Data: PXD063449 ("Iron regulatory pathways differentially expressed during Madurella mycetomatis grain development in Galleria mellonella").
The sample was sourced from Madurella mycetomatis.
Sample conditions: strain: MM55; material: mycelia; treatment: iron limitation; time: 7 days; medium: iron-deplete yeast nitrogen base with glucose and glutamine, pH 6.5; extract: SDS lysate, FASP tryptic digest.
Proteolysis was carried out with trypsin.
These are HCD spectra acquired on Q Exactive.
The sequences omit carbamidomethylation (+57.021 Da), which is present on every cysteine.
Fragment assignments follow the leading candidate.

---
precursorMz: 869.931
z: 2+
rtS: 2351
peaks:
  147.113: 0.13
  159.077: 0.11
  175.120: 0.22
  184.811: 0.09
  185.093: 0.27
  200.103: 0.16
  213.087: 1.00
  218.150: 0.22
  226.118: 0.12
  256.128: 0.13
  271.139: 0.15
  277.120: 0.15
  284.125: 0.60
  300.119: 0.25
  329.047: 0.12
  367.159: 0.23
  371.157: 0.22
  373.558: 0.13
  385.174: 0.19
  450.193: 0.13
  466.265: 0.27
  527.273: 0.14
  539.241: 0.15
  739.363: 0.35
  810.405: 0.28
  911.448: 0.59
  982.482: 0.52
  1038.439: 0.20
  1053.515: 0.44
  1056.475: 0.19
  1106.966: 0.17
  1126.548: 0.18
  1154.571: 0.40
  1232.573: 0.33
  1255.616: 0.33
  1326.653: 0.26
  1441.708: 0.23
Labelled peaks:
- y1, 147.11
- internal AS, 159.08
- internal SP, 185.09
- internal PD, 213.09
- y2, 218.15
- internal PDA, 284.13
- internal SPD, 300.12
- internal SPDA, 371.16
- internal PDAT, 385.17
- y4, 466.27
- y7, 739.36
- y8, 810.41
- y9, 911.45
- y10, 982.48
- y11, 1053.52
- y12, 1154.57
- y13, 1255.62
- y14, 1326.65
Best match: LSPDATTAATASADFTAK, 99%
Modifications: none
Elemental formula: C74H119N19O29
Theoretical neutral mass: 1737.8421 Da
Explained intensity: 67%
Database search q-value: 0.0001
Protein's organism: Madurella mycetomatis
Observed mass: 1737.847 Da